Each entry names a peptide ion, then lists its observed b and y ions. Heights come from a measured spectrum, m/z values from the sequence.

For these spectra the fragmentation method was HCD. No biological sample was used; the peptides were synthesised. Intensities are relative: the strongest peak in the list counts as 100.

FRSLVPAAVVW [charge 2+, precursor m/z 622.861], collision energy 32
```
'842.488','100' (b8);
'941.557','97' (b9);
'205.097','46' (y1);
'421.748','45' (b8++);
'304.166','35' (y2);
'1040.625','27' (b10);
'603.361','22' (b5);
'771.451','16' (b7);
'386.229','9' (b7++);
'471.282','9' (b9++);
'350.711','6' (b6++);
'504.293','2' (b4);
'642.361','2' (y6)
```

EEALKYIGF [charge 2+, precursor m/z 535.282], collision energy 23
```
'223.108','100' (y2);
'627.350','67' (y5);
'166.086','54' (y1);
'811.471','49' (y7);
'740.434','24' (y6);
'259.092','22' (b2);
'847.456','17' (b7);
'406.239','12' (y7++);
'499.255','10' (y4);
'904.477','10' (b8);
'330.130','7' (b3);
'336.192','7' (y3);
'734.372','4' (b6);
'443.214','3' (b4);
'370.721','2' (y6++);
'571.309','1' (b5);
'940.514','1' (y8)
```

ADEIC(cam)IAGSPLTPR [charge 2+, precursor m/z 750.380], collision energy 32
```
'798.447','100' (y8);
'727.410','70' (y7);
'1071.562','67' (y10);
'316.114','53' (b3);
'911.531','43' (y9);
'583.356','31' (y5);
'187.071','26' (b2);
'272.172','24' (y2);
'429.198','12' (b4);
'589.229','12' (b5);
'670.388','12' (y6);
'373.219','7' (y3);
'1184.646','5' (y11);
'175.119','3' (y1);
'702.313','3' (b6);
'773.350','1' (b7)
```

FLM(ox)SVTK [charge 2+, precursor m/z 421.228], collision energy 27
```
'581.296','100' (y5);
'694.380','49' (y6);
'434.261','21' (y4);
'261.160','17' (b2);
'248.160','14' (y2);
'347.694','14' (y6++);
'147.113','7' (y1);
'408.195','4' (b3);
'347.229','3' (y3);
'495.227','1' (b4)
```

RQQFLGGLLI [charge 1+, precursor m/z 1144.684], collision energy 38
```
'285.167','100' (b2);
'560.294','62' (b4);
'1013.589','62' (b9);
'787.421','57' (b7);
'413.226','52' (b3);
'900.505','43' (b8);
'245.186','33' (y2);
'673.378','33' (b5);
'730.399','33' (b6)
```

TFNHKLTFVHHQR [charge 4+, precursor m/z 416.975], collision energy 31
```
'440.236','100' (y3);
'577.295','71' (y4);
'175.119','61' (y1);
'220.622','53' (y3++);
'289.151','53' (y4++);
'583.333','49' (y9++);
'303.178','42' (y2);
'472.925','42' (y11+++);
'462.744','40' (y7++);
'434.911','39' (y10+++);
'519.286','38' (y8++);
'521.948','37' (y12+++);
'412.220','31' (y6++);
'676.364','23' (y5);
'249.123','18' (b2);
'338.686','17' (y5++);
'651.863','13' (y10++);
'823.432','13' (y6);
'924.480','12' (y7);
'314.664','10' (b5++);
'628.320','10' (b5);
'371.206','7' (b6++);
'495.264','7' (b8++);
'1037.564','5' (y8);
'500.225','4' (b4);
'613.327','3' (b10++)
```